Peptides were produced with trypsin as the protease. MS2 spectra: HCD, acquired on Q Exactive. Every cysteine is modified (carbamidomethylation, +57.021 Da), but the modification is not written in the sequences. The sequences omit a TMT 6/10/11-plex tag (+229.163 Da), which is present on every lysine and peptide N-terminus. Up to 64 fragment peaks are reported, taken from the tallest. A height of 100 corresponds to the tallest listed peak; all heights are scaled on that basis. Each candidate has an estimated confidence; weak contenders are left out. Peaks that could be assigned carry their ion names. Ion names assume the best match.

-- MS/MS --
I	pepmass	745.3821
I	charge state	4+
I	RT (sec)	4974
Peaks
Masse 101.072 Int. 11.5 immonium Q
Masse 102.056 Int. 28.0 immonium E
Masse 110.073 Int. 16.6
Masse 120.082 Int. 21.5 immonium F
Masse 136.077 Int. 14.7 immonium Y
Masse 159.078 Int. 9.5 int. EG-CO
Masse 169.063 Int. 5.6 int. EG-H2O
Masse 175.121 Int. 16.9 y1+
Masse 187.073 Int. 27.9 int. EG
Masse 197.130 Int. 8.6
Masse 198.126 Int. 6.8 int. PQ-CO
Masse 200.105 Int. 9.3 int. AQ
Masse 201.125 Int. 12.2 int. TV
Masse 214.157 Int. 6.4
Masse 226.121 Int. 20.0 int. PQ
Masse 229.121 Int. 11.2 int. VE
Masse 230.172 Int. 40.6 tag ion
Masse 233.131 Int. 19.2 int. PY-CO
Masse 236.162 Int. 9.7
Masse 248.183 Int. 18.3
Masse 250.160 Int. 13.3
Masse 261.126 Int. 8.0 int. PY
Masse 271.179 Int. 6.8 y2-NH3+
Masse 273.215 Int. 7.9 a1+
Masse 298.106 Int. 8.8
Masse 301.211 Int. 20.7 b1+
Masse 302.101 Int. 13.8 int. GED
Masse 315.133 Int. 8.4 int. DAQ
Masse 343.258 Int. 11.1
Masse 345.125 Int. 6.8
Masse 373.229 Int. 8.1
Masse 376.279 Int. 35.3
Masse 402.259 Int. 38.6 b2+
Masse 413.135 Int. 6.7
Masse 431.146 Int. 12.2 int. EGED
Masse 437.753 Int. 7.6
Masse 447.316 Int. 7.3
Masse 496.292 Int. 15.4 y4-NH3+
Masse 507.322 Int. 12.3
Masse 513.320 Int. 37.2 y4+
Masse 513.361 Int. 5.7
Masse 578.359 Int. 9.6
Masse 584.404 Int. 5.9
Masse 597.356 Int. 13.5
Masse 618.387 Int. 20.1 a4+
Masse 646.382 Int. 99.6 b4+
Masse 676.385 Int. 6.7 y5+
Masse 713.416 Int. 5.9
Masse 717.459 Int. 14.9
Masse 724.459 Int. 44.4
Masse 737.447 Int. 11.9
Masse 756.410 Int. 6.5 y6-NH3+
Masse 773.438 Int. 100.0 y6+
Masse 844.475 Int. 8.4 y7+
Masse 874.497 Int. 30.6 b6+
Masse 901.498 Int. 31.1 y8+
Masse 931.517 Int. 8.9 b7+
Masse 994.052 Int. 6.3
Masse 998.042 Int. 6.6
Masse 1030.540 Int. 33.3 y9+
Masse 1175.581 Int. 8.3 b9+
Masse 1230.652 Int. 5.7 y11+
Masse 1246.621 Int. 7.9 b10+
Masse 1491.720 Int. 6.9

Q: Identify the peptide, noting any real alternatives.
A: ATPFVEGEDAQITCTVEGAPYPQIR, probability 99%

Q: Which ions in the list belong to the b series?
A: b1, b2, b4, b6, b7, b9 and b10.